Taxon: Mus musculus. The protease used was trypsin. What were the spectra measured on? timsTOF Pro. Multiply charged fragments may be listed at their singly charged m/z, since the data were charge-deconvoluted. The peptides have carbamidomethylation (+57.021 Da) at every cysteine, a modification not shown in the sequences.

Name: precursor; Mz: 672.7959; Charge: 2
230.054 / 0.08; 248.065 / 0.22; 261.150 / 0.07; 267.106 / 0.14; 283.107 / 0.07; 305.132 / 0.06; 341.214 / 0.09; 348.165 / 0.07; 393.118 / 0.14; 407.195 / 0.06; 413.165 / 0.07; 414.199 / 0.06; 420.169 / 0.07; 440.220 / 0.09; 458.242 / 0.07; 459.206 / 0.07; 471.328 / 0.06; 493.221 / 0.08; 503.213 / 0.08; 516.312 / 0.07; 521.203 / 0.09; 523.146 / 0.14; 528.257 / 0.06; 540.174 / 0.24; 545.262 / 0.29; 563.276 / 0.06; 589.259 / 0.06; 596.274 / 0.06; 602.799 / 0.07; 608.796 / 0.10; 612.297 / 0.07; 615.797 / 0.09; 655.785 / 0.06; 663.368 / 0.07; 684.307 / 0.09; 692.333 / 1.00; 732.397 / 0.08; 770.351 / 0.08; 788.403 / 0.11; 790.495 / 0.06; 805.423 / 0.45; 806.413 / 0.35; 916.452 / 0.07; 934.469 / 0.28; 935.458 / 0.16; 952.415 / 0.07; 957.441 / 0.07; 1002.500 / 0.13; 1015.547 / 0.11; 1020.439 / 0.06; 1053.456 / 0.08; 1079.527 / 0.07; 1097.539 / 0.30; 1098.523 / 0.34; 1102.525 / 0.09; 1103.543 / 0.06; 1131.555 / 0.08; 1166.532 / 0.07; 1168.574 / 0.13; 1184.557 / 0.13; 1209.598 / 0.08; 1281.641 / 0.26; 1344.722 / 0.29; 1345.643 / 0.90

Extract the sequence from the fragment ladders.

Precursor neutral mass is 1343.577 Da (m/z 672.7959, charge state 2+).

Stepping through the y ions from the C-terminus, beginning from water plus a proton (19.018):
y? 458.242: +439.224 = a stretch that the mass alone does not identify
y? 545.262: +87.020 = S
y? 692.333: +147.071 = F
y? 805.423: +113.090 = L/I
y? 934.469: +129.046 = E
y? 1097.539: +163.070 = Y
y? 1184.557: +87.018 = S
The whole peptide (MH+) lies 160.03 above the last y ion, matching C(+57.02)

Beginning at a proton (1.007), read the b ions from the N-terminus:
b2 248.065: +247.058 = possibly C(+57.02) + S (order not shown)
b4 540.174: +292.109 = possibly E + Y (order not shown)

Sequence with mass gaps: CSYELFS<gap 439.224>. L stands for leucine or isoleucine, which have the same mass.

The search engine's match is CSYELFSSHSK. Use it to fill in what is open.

The gap of 439.224 is SHSK, calculated 439.218.
Total: 1343.582 Da calculated, 1343.577 Da from the precursor.

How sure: 0.99
Identified fragments:
- 458.242: y4
- 545.262: y5
- 692.333: y6
- 805.423: y7
- 934.469: y8
- 1097.539: y9
- 1184.557: y10
- 248.065: b2
- 540.174: b4
- 440.220: y4-18
- 788.403: y7-17
- 916.452: y8-18
- 1079.527: y9-18
- 1166.532: y10-18
- 393.118: b3-18